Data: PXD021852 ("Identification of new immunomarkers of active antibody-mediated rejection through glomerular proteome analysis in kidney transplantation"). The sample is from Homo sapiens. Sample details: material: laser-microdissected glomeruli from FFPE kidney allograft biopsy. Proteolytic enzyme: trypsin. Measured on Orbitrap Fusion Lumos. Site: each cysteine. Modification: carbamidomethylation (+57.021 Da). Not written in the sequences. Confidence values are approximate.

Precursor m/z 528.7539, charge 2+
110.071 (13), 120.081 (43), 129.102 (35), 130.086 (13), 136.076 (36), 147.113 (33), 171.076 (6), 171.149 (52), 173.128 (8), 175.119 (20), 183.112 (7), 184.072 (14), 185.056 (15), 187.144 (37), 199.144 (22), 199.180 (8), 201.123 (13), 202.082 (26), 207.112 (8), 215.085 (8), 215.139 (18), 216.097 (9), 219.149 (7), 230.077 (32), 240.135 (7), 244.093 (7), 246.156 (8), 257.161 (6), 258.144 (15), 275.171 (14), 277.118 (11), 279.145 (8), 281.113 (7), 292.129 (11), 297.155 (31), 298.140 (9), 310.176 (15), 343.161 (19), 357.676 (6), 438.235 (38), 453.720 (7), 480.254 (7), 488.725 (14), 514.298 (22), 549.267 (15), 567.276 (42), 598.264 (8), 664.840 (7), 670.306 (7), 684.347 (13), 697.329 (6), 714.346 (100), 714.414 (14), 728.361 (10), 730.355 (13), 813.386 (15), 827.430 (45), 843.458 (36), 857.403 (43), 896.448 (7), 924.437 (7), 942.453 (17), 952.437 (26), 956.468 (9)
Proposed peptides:
- NS[+27.9949]LFEYQK (confidence 0.65)
- [+27.9949]-NSLFEYQK (confidence 0.20)
Too few site-determining ions to place the modification firmly.
Protein match: Fibrinogen alpha chain (FGA, P02671); Taxon: Homo sapiens
Ions assigned (top candidate):
147.113 y1
275.171 y2
438.235 y3
567.276 y4
714.346 y5
357.676 y5++
827.430 y6
942.453 y7
230.077 b2
343.161 b3
129.102 y1-H2O
130.086 y1-NH3
257.161 y2-H2O
258.144 y2-NH3
549.267 y4-H2O
924.437 y7-H2O
202.082 a2
277.118 int(FE)
292.129 int(YQ)
120.081 imm F
136.076 imm Y